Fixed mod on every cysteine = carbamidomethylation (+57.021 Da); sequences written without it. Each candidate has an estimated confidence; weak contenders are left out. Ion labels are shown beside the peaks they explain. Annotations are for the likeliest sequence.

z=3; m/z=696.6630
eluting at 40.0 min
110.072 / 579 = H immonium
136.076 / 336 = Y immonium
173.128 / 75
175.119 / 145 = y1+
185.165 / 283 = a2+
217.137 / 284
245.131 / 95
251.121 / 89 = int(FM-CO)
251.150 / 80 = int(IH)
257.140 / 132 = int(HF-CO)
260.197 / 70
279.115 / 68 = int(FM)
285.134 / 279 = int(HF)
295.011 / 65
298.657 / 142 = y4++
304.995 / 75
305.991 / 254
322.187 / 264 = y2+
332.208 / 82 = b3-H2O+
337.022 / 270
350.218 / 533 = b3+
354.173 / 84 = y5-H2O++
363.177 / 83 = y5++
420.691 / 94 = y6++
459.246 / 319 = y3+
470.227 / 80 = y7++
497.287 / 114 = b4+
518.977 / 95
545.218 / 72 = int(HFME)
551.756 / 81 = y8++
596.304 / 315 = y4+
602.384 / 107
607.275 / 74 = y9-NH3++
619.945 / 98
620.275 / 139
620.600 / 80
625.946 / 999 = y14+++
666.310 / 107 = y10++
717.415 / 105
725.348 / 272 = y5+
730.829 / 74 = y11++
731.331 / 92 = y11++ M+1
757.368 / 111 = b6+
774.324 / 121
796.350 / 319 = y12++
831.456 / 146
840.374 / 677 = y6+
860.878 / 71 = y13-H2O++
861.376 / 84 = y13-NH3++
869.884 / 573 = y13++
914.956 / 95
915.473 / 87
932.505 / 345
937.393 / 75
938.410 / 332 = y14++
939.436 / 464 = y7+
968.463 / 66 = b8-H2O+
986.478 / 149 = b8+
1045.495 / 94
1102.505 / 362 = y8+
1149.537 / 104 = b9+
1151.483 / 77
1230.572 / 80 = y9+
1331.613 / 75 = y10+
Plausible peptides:
1) VIHFMETQYVDEHHFR	confident
Modifications: none; Chemical formula: C95H134N26O26S; Calculated monoisotopic mass: 2086.9683 Da; Precursor mass error: -0.6 ppm; Bond coverage: 14 of 15; Protein match: tRNA pseudouridine synthase Pus10 (PUS10, Q3MIT2); Position in protein: 460-475; Organism: Homo sapiens; Neutral mass: 2086.967 Da; Order not fixed by the main ion series: V1-I2

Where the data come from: Sampled organism(s): Homo sapiens. enzyme=trypsin. Fragmentation type: HCD.